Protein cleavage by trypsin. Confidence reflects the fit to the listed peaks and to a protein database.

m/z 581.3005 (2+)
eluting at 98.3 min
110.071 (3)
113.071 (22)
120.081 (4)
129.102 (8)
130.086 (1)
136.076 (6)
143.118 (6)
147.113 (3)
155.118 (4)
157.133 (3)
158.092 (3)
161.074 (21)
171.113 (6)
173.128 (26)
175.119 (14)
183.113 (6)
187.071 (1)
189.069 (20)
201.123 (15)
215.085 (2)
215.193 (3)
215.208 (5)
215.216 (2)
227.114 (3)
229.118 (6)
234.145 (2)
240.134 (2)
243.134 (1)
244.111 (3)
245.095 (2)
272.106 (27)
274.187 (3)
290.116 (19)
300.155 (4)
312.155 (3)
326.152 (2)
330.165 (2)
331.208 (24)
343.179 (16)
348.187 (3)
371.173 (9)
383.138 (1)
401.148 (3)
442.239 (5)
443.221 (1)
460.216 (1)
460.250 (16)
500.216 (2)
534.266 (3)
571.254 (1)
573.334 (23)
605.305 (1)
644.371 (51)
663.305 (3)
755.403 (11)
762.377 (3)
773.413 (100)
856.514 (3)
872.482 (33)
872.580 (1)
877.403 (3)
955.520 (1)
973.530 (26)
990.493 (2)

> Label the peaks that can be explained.
175.119 y1 +R; 274.187 y2 +V; 331.208 y3 +G; 460.250 y4 +E; 573.334 y5 +L; 644.371 y6 +A; 773.413 y7 +E; 872.482 y8 +V; 973.530 y9 +T; 189.069 b2 +GM; 290.116 b3 +T; 158.092 y1-NH3; 442.239 y4-H2O; 443.221 y4-NH3; 755.403 y7-H2O; 955.520 y9-H2O; 272.106 b3-H2O; 371.173 b4-H2O; 500.216 b5-H2O; 571.254 b6-H2O; 161.074 a2; 173.128 int(TV-CO); 183.113 int(TV-H2O); 187.071 int(EG); 201.123 int(TV); 229.118 int(VE); 243.134 int(LE); 300.155 int(VEA); 312.155 int(TVE-H2O); 330.165 int(TVE)

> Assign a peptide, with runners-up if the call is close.
GMTVEALEGVR 0.99

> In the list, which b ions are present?
b2 and b3.